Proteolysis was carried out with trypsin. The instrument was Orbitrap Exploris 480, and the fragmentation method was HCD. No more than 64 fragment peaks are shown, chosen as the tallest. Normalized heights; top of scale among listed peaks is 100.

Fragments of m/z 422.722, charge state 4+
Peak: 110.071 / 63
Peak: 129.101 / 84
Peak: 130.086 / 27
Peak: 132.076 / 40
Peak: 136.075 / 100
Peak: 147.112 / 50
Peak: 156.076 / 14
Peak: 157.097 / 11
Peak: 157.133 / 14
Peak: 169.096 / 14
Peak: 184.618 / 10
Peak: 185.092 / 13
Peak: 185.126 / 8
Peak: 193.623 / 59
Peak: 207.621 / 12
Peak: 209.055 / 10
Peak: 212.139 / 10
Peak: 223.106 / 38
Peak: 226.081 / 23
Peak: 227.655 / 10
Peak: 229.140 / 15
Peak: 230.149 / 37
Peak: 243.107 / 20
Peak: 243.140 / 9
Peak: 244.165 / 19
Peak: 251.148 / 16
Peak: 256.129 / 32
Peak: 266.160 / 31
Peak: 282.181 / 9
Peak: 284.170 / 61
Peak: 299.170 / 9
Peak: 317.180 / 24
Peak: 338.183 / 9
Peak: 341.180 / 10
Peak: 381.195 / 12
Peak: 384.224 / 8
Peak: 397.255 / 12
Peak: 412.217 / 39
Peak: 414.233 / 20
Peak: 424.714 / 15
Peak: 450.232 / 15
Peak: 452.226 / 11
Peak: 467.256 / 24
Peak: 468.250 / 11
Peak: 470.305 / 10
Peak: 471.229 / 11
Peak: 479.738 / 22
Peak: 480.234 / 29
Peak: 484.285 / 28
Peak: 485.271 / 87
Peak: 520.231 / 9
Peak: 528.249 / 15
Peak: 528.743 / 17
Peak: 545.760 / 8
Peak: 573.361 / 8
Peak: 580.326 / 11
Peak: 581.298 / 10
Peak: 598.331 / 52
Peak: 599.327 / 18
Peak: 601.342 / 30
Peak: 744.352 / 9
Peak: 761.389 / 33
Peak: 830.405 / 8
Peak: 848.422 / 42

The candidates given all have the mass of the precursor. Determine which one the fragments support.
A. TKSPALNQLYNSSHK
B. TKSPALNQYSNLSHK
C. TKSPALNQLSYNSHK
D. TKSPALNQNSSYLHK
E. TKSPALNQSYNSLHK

TKSPALNQSYNSLHK (E).

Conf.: 99%
Peak labels:
- y1, 147.112
- y2, 284.170
- y3, 397.255
- y4, 484.285
- y5, 598.331
- y6, 761.389
- y6 2+, 381.195
- y7, 848.422
- y7 2+, 424.714
- y9 2+, 545.760
- b2, 230.149
- b3, 317.180
- b4, 414.233
- b4 2+, 207.621
- b5, 485.271
- b5 2+, 243.140
- y1-H2O, 129.101
- y1-NH3, 130.086
- y2-H2O, 266.160
- y5-H2O, 580.326
- y5-NH3, 581.298
- y7-H2O, 830.405
- y8-H2O 2+, 479.738
- y8-NH3 2+, 480.234
- b2-H2O, 212.139
- b3-H2O, 299.170
- b5-H2O, 467.256
- b5-NH3, 468.250
- b8-NH3 2+, 412.217
- internal-SP-CO, 157.097
- internal-AL-CO, 157.133
- internal-PA, 169.096
- internal-SP, 185.092
- internal-AL, 185.126
- internal-NQ, 243.107
- internal-LH, 251.148
- internal-SPA, 256.129
- internal-PAL, 282.181
- internal-SLH, 338.183
- internal-KSPA, 384.224
- internal-NSLH, 452.226
- immonium H, 110.071
- immonium Y, 136.075